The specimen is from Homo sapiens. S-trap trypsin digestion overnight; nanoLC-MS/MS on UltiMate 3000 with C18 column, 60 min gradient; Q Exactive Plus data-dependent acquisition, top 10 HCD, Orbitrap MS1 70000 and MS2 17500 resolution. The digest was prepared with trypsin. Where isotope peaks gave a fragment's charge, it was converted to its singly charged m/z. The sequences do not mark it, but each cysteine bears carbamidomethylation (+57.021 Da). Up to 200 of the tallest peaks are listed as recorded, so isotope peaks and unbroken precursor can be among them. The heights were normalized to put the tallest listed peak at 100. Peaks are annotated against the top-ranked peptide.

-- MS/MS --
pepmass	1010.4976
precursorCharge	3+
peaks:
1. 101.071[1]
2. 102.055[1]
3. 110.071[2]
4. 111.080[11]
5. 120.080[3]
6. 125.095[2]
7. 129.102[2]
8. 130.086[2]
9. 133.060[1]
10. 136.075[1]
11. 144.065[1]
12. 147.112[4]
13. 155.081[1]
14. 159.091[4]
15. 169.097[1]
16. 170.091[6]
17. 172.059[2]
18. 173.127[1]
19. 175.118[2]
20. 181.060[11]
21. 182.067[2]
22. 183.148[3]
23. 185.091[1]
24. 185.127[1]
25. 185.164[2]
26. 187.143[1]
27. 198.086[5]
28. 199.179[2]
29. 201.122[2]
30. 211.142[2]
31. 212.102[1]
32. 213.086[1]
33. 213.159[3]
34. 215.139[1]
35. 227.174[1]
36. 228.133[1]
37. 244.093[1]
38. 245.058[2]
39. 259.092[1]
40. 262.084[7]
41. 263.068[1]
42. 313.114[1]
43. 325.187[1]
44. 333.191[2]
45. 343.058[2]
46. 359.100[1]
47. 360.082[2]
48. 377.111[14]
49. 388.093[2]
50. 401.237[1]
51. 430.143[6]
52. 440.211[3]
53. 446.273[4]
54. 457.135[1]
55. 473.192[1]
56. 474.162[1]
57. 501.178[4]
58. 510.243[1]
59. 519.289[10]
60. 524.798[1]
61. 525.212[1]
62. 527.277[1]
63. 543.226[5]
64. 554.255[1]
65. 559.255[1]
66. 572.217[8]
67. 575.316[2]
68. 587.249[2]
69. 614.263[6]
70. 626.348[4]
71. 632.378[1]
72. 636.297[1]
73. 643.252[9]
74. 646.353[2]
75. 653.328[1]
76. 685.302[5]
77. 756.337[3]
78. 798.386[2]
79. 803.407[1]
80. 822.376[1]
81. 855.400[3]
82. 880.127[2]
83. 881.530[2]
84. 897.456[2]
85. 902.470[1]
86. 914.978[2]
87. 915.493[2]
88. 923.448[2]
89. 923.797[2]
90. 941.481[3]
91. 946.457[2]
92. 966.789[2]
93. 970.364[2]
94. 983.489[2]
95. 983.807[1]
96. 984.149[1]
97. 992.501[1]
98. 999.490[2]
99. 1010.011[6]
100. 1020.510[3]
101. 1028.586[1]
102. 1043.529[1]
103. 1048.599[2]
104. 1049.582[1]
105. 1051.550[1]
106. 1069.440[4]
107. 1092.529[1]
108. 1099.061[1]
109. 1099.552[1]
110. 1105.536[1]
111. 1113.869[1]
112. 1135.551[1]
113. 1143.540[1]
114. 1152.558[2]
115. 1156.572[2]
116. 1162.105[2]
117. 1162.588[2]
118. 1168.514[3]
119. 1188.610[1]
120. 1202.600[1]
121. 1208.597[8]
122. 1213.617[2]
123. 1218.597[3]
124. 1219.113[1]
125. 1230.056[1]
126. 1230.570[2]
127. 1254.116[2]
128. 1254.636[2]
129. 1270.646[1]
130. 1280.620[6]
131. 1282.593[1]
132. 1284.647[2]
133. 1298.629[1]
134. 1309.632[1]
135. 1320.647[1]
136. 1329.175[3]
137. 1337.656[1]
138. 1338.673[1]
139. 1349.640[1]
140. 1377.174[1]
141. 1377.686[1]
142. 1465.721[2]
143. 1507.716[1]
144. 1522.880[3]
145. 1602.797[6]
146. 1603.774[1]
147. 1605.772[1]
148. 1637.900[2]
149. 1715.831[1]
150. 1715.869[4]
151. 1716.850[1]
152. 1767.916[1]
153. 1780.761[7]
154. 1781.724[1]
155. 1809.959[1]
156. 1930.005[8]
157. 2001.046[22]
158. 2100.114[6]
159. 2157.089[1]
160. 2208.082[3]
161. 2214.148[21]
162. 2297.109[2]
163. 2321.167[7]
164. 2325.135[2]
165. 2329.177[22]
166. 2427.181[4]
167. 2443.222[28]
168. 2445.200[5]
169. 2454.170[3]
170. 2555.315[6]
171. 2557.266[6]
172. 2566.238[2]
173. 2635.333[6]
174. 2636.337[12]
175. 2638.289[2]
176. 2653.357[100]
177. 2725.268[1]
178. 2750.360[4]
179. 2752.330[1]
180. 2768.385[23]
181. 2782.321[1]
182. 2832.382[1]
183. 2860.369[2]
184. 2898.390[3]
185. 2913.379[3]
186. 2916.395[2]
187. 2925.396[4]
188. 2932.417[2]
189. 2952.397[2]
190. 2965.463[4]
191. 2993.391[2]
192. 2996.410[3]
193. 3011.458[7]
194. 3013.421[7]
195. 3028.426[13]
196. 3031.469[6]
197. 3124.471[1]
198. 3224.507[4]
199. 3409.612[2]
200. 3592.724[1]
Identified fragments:
  147.11 y1 +K
  333.19 y2 +W
  446.27 y3 +L
  575.32 y4 +E
  646.35 y5 +A
  524.80 y8^2 +RFV
  1602.80 y13
  1715.87 y14 +L
  914.98 y15^2 +L
  1930.01 y16 +T
  2001.05 y17 +A
  2100.11 y18 +V
  2214.15 y19 +N
  2329.18 y20 +D
  2443.22 y21 +N
  2653.36 y23 +PL
  2768.39 y24 +D
  262.08 b2 +NM(ox)
  377.11 b3 +D
  474.16 b4 +P
  587.25 b5 +L
  129.10 y1-H2O
  130.09 y1-NH3
  1320.65 y11-NH3
  1099.06 y19-NH3^2
  1156.57 y20-NH3^2
  2635.33 y23-H2O
  2636.34 y23-NH3
  2750.36 y24-H2O
  2898.39 y25-NH3
  198.09 b2-CH4SO
  245.06 b2-NH3
  313.11 b3-CH4SO
  359.10 b3-H2O
  360.08 b3-NH3
  457.14 b4-NH3
  1715.83 b16-CH4SO
  559.26 a5
  183.15 int. PL-CO
  185.09 int. DP-CO
  187.14 int. TL-CO
  199.18 int. LL-CO
  211.14 int. PL
  213.09 int. DP
  215.14 int. TL
  227.17 int. LL
  228.13 int. LN
  263.07 int. M(ox)D
  325.19 int. PLN
  440.21 int. DPLN
  554.26 int. PLNDN
  653.33 int. PLNDNV
  101.07 Imm-Q
  102.06 Imm-E
  110.07 Imm-H
  120.08 Imm-F
  159.09 Imm-W
  915.49 y15^2 M+1
  1099.55 y19-NH3^2 M+1
  1603.77 y13 M+1
  1716.85 y14 M+1
Matches:
#1 NM(ox)DPLNDNVATLLHQSSDRFVAELWK | 99%
Mods: oxidation on M2
Precursor mass error: -0.1 ppm
Intensity explained: 50%
Bonds covered: 18 of 25
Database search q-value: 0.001
Protein match: Myosin-10 (MYH10, P35580)
Organism: Homo sapiens
Precursor neutral mass: 3028.471 Da
Stretches of unproven order: N1-M2, H14-D18, R19-V21